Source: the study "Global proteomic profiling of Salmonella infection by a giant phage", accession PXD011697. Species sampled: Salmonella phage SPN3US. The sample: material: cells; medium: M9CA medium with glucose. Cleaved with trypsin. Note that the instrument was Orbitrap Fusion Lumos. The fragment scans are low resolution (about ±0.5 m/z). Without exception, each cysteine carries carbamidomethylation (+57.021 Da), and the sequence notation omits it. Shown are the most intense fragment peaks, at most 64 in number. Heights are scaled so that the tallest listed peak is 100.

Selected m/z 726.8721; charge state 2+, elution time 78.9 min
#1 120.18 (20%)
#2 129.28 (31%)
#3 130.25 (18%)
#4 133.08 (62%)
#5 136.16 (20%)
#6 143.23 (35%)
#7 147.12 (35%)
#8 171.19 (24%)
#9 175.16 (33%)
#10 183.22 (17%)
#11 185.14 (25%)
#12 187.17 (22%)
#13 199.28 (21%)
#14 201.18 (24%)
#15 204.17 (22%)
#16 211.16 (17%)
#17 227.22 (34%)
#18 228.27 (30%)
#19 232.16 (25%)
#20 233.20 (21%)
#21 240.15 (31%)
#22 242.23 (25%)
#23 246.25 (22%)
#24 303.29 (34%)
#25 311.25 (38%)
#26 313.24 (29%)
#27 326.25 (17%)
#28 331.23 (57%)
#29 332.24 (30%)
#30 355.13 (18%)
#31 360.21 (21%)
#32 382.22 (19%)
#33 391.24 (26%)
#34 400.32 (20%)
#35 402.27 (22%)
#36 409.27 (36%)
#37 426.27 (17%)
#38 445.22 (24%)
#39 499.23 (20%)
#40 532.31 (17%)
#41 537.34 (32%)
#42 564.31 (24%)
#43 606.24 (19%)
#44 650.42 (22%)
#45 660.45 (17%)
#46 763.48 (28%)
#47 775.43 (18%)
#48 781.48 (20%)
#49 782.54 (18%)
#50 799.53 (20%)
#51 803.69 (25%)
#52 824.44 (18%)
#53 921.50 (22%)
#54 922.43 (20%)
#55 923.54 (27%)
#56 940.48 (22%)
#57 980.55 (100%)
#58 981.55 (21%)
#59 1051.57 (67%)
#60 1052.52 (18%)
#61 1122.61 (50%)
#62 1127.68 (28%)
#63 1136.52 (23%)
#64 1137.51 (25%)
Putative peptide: GLCAAGCLLQYVK [very strong]
Theoretical neutral mass: 1451.7265 Da
Mass error: +2.2 ppm
Explained intensity: 44%
Bonds covered: 11 of 12
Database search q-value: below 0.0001
Precursor neutral mass: 1451.730 Da
Order not fixed by the main ion series: G1-L2
Fragment assignments:
#1 120.18 (20%) ?
#2 129.28 (31%) ?
#3 130.25 (18%) ?
#4 133.08 (62%) ?
#5 136.16 (20%) immonium Y
#6 143.23 (35%) a2
#7 147.12 (35%) y1
#8 171.19 (24%) b2
#9 175.16 (33%) ?
#10 183.22 (17%) ?
#11 185.14 (25%) ?
#12 187.17 (22%) ?
#13 199.28 (21%) ?
#14 201.18 (24%) ?
#15 204.17 (22%) ?
#16 211.16 (17%) ?
#17 227.22 (34%) ?
#18 228.27 (30%) ?
#19 232.16 (25%) ?
#20 233.20 (21%) ?
#21 240.15 (31%) ?
#22 242.23 (25%) ?
#23 246.25 (22%) y2
#24 303.29 (34%) a3
#25 311.25 (38%) ?
#26 313.24 (29%) b3-H2O
#27 326.25 (17%) ?
#28 331.23 (57%) b3
#29 332.24 (30%) ?
#30 355.13 (18%) ?
#31 360.21 (21%) ?
#32 382.22 (19%) y6²⁺
#33 391.24 (26%) y3-H2O
#34 400.32 (20%) ?
#35 402.27 (22%) b4
#36 409.27 (36%) y3
#37 426.27 (17%) ?
#38 445.22 (24%) a5
#39 499.23 (20%) ?
#40 532.31 (17%) ?
#41 537.34 (32%) y4
#42 564.31 (24%) ?
#43 606.24 (19%) ?
#44 650.42 (22%) y5
#45 660.45 (17%) ?
#46 763.48 (28%) y6
#47 775.43 (18%) a8
#48 781.48 (20%) ?
#49 782.54 (18%) ?
#50 799.53 (20%) ?
#51 803.69 (25%) ?
#52 824.44 (18%) ?
#53 921.50 (22%) ?
#54 922.43 (20%) ?
#55 923.54 (27%) y7
#56 940.48 (22%) ?
#57 980.55 (100%) y8
#58 981.55 (21%) y8 isotope
#59 1051.57 (67%) y9
#60 1052.52 (18%) y9 isotope
#61 1122.61 (50%) y10
#62 1127.68 (28%) ?
#63 1136.52 (23%) ?
#64 1137.51 (25%) ?